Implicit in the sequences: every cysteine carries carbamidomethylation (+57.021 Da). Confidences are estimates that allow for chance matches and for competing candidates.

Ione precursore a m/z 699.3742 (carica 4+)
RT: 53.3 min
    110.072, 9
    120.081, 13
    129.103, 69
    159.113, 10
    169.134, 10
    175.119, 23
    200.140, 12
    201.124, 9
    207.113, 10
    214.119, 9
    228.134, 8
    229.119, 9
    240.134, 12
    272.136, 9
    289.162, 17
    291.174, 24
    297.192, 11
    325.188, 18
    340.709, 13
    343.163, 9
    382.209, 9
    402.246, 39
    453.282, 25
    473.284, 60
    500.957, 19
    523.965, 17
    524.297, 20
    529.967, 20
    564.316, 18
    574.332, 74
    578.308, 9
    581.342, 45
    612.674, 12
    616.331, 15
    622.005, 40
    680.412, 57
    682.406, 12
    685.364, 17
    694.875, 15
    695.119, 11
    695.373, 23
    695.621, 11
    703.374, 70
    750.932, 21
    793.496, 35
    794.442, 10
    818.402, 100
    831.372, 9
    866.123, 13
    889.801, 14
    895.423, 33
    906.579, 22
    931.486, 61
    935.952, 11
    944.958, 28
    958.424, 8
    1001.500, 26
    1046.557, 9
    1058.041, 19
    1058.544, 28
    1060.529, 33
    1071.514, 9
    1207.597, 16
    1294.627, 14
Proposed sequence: KAGPVQVLIVKDDHSFELDETALNR
Conf.: 0.99
Modified residues: none; Molecular formula: C123H200N34O40; Calculated mass: 2793.4661 Da; Precursor mass error: +0.6 ppm; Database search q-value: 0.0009; Organism: Homo sapiens; Neutral mass: 2793.468 Da
Explained peaks:
    110.072, 9 imm H
    120.081, 13 b3-H2O²⁺
    129.103, 69 unassigned
    159.113, 10 unassigned
    169.134, 10 unassigned
    175.119, 23 y1
    200.140, 12 b2
    201.124, 9 int. LD-CO
    207.113, 10 unassigned
    214.119, 9 unassigned
    228.134, 8 int. VQ
    229.119, 9 int. LD
    240.134, 12 b3-NH3
    272.136, 9 y2-NH3
    289.162, 17 y2
    291.174, 24 b6²⁺
    297.192, 11 unassigned
    325.188, 18 int. PVQ
    340.709, 13 b7²⁺
    343.163, 9 unassigned
    382.209, 9 int. GPVQ
    402.246, 39 y3
    453.282, 25 b5
    473.284, 60 y4
    500.957, 19 b14³⁺
    523.965, 17 unassigned
    524.297, 20 unassigned
    529.967, 20 b15³⁺
    564.316, 18 b6-NH3
    574.332, 74 y5
    578.308, 9 unassigned
    581.342, 45 b6
    612.674, 12 unassigned
    616.331, 15 unassigned
    622.005, 40 b17³⁺
    680.412, 57 b7
    682.406, 12 b13²⁺
    685.364, 17 y6-H2O
    694.875, 15 precursor-H2O⁴⁺
    695.119, 11 precursor-NH3⁴⁺
    695.373, 23 precursor-NH3⁴⁺ M+1
    695.621, 11 precursor-NH3⁴⁺ M+2
    703.374, 70 y6
    750.932, 21 b14²⁺
    793.496, 35 b8
    794.442, 10 b15²⁺
    818.402, 100 y7
    831.372, 9 y14²⁺
    866.123, 13 unassigned
    889.801, 14 unassigned
    895.423, 33 y15²⁺
    906.579, 22 b9
    931.486, 61 y8
    935.952, 11 y16-H2O²⁺
    944.958, 28 y16²⁺
    958.424, 8 unassigned
    1001.500, 26 y17²⁺
    1046.557, 9 b19²⁺
    1058.041, 19 y18²⁺
    1058.544, 28 y18²⁺ M+1
    1060.529, 33 y9
    1071.514, 9 unassigned
    1207.597, 16 y10
    1294.627, 14 y11

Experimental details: The sample comes from Homo sapiens. Sample conditions: run type: fraction series; material: purified dynactin complex from brain; treatment: BS3 crosslinking; dose: 1.5 mM BS3; time: 2 hours crosslinking at 4 °C; extract: strong cation exchange crosslink enrichment; fraction: SCX fractions 22-23. Protease used: trypsin. MS/MS acquired on Orbitrap Fusion Lumos.